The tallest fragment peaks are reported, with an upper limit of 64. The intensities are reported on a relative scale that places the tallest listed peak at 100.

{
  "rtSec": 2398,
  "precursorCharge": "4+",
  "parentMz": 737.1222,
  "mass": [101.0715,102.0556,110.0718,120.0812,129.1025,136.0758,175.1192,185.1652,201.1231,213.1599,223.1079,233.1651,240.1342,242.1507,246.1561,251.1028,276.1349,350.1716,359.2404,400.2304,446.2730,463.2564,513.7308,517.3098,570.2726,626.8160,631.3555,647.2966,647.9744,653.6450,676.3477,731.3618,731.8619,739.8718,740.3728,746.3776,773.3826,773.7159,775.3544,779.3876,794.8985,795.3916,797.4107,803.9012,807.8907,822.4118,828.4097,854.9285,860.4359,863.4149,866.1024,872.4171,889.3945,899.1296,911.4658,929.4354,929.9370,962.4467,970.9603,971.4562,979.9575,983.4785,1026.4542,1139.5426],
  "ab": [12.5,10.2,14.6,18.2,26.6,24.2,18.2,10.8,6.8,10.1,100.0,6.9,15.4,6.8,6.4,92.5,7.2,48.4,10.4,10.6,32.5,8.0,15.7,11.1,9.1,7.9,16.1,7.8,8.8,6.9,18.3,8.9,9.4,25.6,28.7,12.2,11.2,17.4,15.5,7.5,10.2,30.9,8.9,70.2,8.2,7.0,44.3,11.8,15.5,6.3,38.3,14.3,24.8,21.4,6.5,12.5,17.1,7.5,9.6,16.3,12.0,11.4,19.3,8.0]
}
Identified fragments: y1 +R at 175.1192, y2 +A at 246.1561, y4 +PG at 400.2304, y6 +C[Carbamidomethyl]S at 647.2966, y8 +GA at 775.3544, y9 +N at 889.3945, y10 +H at 1026.4542, y10^2+ at 513.7308, y11 +L at 1139.5426, y11^2+ at 570.2726, y12^2+ +I at 626.8160, y13^2+ +V at 676.3477, y15^2+ +LE at 797.4107, y16^2+ +D at 854.9285, y18^2+ +EQ at 983.4785, y21^3+ +QNK at 779.3876, y22^3+ +F at 828.4097, y23^3+ +L at 866.1024, y24^3+ +V at 899.1296, b2 +SY at 251.1028, b3 +V at 350.1716, b4 +L at 463.2564, y14-H2O^2+ at 731.8619, a2 at 223.1079, internal VL-CO at 185.1652, internal VL at 213.1599, internal FQ at 276.1349, immonium Q at 101.0715, immonium E at 102.0556, immonium H at 110.0718, immonium F at 120.0812, immonium Y at 136.0758
Match: SYVLFQNKEQDLEVILHNGAC[Carbamidomethyl]SPGAR (very strong, 99%)
Modifications: carbamidomethylation on C21; Calculated monoisotopic mass: 2944.4501 Da; Bonds covered: 17 of 25; Protein: von Willebrand factor (VWF, P04275); Position in protein: 1973-1998; Precursor neutral mass: 2944.460 Da

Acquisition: The sample was obtained from Homo sapiens. Recorded for this sample: strain: HUVEC; material: endothelial cell lysate immunoprecipitate; treatment: untreated; time: 0 min; method: nanoLC-MS/MS Q Exactive, label-free DDA. Frag. method: HCD.